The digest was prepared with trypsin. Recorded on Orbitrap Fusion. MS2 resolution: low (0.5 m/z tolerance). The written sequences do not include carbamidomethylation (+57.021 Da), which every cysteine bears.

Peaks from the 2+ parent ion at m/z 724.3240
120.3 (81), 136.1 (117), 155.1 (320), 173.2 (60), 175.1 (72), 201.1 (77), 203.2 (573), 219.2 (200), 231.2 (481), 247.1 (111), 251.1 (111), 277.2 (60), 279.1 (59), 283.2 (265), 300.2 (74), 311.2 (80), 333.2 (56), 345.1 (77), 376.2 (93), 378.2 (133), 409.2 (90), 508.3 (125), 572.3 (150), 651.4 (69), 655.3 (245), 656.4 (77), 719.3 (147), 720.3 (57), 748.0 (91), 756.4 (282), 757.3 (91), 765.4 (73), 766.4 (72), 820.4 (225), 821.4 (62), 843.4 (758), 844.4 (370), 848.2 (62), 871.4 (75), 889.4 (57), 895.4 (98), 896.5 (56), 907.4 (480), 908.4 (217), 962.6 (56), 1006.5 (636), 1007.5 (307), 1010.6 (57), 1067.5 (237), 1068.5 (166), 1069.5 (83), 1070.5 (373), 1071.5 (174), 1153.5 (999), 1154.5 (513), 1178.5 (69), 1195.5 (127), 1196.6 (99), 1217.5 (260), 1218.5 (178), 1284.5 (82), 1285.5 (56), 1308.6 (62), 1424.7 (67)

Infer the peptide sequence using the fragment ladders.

Given a precursor m/z of 724.3240 and a charge of 2+, the neutral mass equals 1446.633 Da.

The y series is read from the C-terminus and starts from water plus a proton (19.018):
y1 175.1: +156.1 = R
y3 409.2: +234.1 = a gap (could be A + Y, or F + S, or H + P, or M(+15.99) + S, in either order)
y4 572.3: +163.1 = Y
y5 719.3: +147.0 = F
y6 820.4: +101.1 = T
y7 907.4: +87.0 = S
y8 1070.5: +163.1 = Y
y9 1217.5: +147.0 = F
Gap between the last y ion and the whole peptide (MH+): 230.1 = a gap (could be D + D, or E + T, or M + V, in either order)

The b-ion series, read from the N-terminus, with a start of 1.007 (one proton):
b2 231.2: +230.2 = a gap (could be D + D, or E + T, or M + V, in either order)
b3 378.2: +147.0 = F

That gives (230.2 Da)FYSTFY(234.1 Da)R; these steps do not settle the rest.

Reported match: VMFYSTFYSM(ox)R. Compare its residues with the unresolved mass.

- VM: calculated 230.109, observed 230.2
- SM(ox): calculated 234.067, observed 234.1
Peptide mass: 1446.631 Da (calculated).

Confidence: 99%
Labelled peaks:
120.3 imm. F
136.1 imm. Y
175.1 y1
203.2 a2
231.2 b2
378.2 b3
409.2 y3
572.3 y4
719.3 y5
720.3 y5+i
820.4 y6
821.4 y6+i
889.4 y7-H2O
907.4 y7
908.4 y7+i
1070.5 y8
1071.5 y8+i
1217.5 y9
1218.5 y9+i